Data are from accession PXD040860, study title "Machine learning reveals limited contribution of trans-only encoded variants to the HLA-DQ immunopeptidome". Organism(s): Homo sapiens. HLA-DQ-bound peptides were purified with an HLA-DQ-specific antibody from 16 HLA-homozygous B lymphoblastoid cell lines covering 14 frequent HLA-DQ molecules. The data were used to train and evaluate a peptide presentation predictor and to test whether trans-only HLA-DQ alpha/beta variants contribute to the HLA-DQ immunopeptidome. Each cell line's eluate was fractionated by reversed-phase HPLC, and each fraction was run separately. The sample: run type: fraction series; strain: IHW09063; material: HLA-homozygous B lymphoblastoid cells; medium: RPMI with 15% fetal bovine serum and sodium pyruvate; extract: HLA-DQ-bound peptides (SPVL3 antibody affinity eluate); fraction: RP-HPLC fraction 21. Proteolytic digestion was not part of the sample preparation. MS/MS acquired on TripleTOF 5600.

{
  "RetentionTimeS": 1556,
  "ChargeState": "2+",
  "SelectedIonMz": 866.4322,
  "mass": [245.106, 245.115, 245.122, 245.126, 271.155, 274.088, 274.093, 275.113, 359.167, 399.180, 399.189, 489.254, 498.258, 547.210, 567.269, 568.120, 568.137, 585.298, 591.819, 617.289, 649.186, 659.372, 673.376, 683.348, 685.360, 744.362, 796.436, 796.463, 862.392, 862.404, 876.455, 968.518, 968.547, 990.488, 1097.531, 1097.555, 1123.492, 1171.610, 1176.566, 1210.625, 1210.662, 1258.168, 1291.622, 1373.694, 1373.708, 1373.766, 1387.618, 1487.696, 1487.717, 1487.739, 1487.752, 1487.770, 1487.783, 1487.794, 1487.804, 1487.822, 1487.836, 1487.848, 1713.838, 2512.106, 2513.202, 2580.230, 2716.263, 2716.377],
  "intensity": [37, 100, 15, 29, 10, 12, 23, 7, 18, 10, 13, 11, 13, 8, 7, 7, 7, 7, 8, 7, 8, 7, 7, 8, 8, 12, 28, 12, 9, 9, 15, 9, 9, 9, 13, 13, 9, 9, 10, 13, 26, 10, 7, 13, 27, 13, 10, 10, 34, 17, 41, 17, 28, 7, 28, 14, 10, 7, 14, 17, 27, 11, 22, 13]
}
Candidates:
* PSVDVKGIGDELYNPE, probability 0.99
PTMs: none | Elemental formula: C76H118N18O28 | Theoretical neutral mass: 1730.8363 Da | Precursor mass error: +7.8 ppm | Matched intensity: 24% | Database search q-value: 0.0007 | Source protein: Polyamine-transporting ATPase 13A3 (ATP13A3, Q9H7F0) | Residues: 337-352 | Observed mass: 1730.850 Da | Order not fixed by the main ion series: P1-D4, K6-I8, G9-D10, P15-E16
Fragment matches:
* 245.12 = y2
* 359.17 = y3
* 399.19 = b4
* 498.26 = b5
* 796.46 = b8
* 968.52 = b10
* 1097.56 = b11
* 1210.63 = b12
* 1373.69 = b13
* 1487.74 = b14
* 744.36 = b14++
* 617.29 = y5-H2O